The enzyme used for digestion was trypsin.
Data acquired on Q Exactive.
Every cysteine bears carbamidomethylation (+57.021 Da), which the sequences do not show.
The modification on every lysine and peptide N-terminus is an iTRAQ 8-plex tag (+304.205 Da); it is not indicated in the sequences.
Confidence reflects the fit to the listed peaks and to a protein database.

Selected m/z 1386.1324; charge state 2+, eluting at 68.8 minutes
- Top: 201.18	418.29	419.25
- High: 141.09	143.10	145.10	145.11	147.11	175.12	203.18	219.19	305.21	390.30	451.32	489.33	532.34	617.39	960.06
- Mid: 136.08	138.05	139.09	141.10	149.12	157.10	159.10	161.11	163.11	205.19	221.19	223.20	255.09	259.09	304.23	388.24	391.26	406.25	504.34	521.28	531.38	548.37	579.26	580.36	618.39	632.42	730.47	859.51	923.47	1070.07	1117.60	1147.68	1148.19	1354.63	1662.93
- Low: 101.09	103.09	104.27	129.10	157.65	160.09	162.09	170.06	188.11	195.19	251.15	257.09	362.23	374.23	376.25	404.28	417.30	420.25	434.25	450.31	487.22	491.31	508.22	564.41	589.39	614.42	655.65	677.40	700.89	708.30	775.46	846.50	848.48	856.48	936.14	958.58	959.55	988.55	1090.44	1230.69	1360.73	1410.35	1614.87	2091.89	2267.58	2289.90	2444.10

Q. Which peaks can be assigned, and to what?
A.
| m/z | ion |
|---|---|
| 418.29 | b1 |
| 175.12 | y1 |
| 305.21 | intact tag |
| 617.39 | b3 |
| 489.33 | b2 |
| 390.30 | a1 |
| 730.47 | b4 |
| 579.26 | y5 |
| 859.51 | b5 |
| 1117.60 | b7 |
| 1230.69 | b8 |
| 988.55 | b6 |
| 508.22 | y4 |
| 708.30 | y6 |
| 589.39 | a3 |

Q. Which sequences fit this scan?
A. IAQLEEELEEEQGNM[Oxidation]EAMSDR [99%]

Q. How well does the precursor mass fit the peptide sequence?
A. Against the calculated m/z of 1386.1363, the error is -2.8 ppm.